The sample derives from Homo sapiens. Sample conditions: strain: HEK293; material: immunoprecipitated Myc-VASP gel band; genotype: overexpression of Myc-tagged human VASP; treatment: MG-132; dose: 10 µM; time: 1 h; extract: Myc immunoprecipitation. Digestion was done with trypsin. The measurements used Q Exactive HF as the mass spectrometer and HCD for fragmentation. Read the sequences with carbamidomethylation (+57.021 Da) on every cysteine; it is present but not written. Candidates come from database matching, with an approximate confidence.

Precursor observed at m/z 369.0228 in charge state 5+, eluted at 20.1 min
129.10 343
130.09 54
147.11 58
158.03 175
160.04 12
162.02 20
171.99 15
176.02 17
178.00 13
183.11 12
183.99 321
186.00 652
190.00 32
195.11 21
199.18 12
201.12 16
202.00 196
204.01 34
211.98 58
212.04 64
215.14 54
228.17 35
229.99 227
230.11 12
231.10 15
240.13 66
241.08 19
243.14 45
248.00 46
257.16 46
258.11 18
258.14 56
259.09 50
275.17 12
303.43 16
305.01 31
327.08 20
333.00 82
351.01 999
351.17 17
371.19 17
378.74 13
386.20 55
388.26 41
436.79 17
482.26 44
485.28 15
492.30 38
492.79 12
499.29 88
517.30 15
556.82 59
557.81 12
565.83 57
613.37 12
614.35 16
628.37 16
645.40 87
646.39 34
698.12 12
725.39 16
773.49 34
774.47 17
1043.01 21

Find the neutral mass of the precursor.
In daltons, 1840.078, from (m/z − 1.00728) × 5.

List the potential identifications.
VKQELLEEVKKELQK
Estimated confidence: 0.99

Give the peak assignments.
147.11 -> y1 +K, 275.17 -> y2 +Q, 388.26 -> y3 +L, 517.30 -> y4 +E, 645.40 -> y5 +K, 773.49 -> y6 +K, 436.79 -> y7 2+ +V, 565.83 -> y9 2+ +EE, 228.17 -> b2 +VK, 485.28 -> b4 +QE, 243.14 -> b4 2+, 129.10 -> y1-H2O, 130.09 -> y1-NH3, 257.16 -> y2-H2O, 258.14 -> y2-NH3, 499.29 -> y4-H2O, 628.37 -> y5-NH3, 378.74 -> y6-NH3 2+, 492.30 -> y8-H2O 2+, 492.79 -> y8-NH3 2+, 556.82 -> y9-H2O 2+

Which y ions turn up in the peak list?
y1, y2, y3, y4, y5, y6, y7 and y9.